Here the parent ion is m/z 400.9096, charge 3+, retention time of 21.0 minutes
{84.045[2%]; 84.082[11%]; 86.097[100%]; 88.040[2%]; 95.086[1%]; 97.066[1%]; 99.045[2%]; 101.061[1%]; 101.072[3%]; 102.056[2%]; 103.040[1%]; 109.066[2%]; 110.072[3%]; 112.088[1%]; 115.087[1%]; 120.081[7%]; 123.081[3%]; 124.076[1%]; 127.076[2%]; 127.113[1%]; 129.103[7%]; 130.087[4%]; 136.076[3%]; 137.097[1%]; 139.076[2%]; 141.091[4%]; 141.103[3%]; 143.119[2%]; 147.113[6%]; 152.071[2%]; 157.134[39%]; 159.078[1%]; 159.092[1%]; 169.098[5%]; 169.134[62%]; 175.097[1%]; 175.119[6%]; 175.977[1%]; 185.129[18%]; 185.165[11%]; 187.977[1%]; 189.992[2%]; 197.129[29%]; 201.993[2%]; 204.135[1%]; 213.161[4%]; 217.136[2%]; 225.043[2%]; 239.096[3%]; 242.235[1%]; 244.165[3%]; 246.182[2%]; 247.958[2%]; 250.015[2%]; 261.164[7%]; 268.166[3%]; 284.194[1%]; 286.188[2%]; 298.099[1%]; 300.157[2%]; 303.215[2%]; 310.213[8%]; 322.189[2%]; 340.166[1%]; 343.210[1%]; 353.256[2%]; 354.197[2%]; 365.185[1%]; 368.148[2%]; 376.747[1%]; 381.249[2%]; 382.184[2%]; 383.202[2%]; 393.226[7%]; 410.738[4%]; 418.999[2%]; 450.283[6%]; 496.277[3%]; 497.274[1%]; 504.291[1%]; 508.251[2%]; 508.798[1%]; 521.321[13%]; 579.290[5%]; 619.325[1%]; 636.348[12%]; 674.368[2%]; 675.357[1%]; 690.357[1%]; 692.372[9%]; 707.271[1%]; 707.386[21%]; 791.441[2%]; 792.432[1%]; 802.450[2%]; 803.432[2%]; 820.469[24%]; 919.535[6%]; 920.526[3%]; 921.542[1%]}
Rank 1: LAPVLADAFRK (0.99)
Calculated monoisotopic mass: 1199.7026 Da
Mass error: +3.6 ppm
Intensity explained: 77%
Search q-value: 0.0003
Protein: Lipoprotein (NITMOv2_1527, A0A0K2GBJ4)
Location: 106-116
Protein's organism: Nitrospira moscoviensis
Neutral mass: 1199.707 Da
Order not shown by the fragments: L1-A2
Fragment matches: {"84.082": "imm(K-NH3)", "86.097": "imm(L/I)", "88.040": "imm(D)", "112.088": "imm(R-NH3)", "120.081": "imm(F)", "129.103": "y_1-H2O", "130.087": "y_1-NH3", "141.103": "internal-AP-CO", "147.113": "y_1", "157.134": "a_2", "169.098": "internal-AP", "169.134": "internal-PV-CO", "185.129": "b_2", "185.165": "internal-VL-CO", "197.129": "internal-PV", "213.161": "internal-VL", "261.164": "y_4^2", "268.166": "internal-APV", "286.188": "y_2-NH3", "300.157": "internal-LAD", "303.215": "y_2", "310.213": "internal-PVL", "353.256": "a_4", "354.197": "y_6^2", "381.249": "b_4", "410.738": "y_7^2", "450.283": "y_3", "496.277": "internal-PVLAD", "504.291": "y_4-NH3", "508.798": "y_9^2", "521.321": "y_4", "619.325": "y_5-NH3", "636.348": "y_5", "690.357": "y_6-NH3", "707.386": "y_6", "820.469": "y_7", "919.535": "y_8"}

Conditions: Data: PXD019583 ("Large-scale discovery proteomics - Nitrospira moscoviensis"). The analysed material came from Nitrospira moscoviensis. The sample: strain: M-1; genome: NZ_CP011801.1; material: cells; medium: NOB mineral salts medium with nitrite; setting: membrane bioreactor, steady state; extract: membrane protein fraction (DDM solubilised). Protease used: trypsin. Mass spectrometer used: Q Exactive.